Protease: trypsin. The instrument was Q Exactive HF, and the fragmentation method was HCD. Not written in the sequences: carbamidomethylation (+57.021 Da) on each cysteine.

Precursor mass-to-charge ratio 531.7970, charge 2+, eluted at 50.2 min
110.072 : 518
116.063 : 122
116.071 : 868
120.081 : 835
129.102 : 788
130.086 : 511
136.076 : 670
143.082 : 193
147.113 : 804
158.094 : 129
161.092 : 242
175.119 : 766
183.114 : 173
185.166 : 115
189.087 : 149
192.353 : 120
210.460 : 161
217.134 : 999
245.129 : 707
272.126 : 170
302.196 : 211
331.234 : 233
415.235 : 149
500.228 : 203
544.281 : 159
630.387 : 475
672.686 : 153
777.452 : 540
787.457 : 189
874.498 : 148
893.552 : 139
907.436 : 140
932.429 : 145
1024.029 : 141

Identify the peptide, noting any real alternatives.
STPFVAEALK (confidence 99%)

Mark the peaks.
120.08 is imm(F), 129.10 is y(1)-H2O, 130.09 is y(1)-NH3, 147.11 is y(1), 161.09 is a(2), 189.09 is b(2), 272.13 is internal AEA, 331.23 is y(3), 415.24 is internal PFVA, 544.28 is internal PFVAE, 630.39 is y(6), 777.45 is y(7), 874.50 is y(8)